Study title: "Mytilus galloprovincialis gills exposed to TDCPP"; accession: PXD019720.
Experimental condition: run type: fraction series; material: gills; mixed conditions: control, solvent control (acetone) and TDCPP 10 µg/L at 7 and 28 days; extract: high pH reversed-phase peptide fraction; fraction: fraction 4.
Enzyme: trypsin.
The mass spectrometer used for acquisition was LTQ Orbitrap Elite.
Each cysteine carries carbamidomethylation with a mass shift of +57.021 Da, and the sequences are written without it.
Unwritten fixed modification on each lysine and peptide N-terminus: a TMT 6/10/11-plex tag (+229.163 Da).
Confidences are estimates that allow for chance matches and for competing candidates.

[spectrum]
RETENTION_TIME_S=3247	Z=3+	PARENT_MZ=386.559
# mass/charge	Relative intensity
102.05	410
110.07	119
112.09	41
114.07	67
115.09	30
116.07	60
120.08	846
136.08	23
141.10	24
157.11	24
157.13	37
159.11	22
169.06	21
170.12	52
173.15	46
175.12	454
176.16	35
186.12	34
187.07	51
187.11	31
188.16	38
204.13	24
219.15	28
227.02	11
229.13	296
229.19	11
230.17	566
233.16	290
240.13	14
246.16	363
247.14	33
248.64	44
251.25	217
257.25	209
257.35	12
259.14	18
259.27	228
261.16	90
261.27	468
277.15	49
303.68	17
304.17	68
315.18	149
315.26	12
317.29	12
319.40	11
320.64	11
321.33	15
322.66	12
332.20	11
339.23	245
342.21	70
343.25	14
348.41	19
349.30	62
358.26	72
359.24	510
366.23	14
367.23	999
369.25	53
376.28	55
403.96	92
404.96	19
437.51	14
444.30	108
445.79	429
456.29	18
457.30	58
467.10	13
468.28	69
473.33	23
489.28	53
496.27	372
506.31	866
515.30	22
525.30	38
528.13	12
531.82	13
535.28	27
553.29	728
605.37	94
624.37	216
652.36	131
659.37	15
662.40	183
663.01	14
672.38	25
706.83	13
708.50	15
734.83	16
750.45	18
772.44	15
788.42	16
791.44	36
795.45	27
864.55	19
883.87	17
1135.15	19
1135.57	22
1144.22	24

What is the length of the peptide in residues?
Residues: 8.

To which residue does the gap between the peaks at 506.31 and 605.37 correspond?
The gap is 99.06, which matches valine (V), residue mass 99.07.

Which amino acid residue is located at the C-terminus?
Arginine, written R.

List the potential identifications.
HEGVFIAR
Match confidence: confident
Competing matches: none in contention

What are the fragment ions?
imm. E 102.05, imm. H 110.07, imm. R-NH3 112.09, imm. F 120.08, y1-H2O 157.11, internal EG-H2O 169.06, y1 175.12, internal EG 187.07, internal VF-CO 219.15, y2-NH3 229.13, whole tag 230.17, internal FI-CO 233.16, y2 246.16, internal VF 247.14, b2(2+) 248.64, internal FI 261.16, b3(2+) 277.15, internal GVF 304.17, internal FIA 332.20, a1 339.23, y3-NH3 342.21, y3 359.24, b1 367.23, a2 468.28, y4-NH3 489.28, b2 496.27, y4 506.31, a3 525.30, b3-H2O 535.28, b3 553.29, y5 605.37, a4 624.37, b4 652.36, y6 662.40, y7 791.44

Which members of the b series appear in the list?
b1, b2, b3 and b4.

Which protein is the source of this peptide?
rRNA 2'-O-methyltransferase fibrillarin (MGAL_10B073723, A0A8B6ENU1), residues 88 to 95.

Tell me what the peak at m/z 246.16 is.
Ion: y2. m/z: 246.16. Corresponds to the last 2 residues (AR), charge 1+.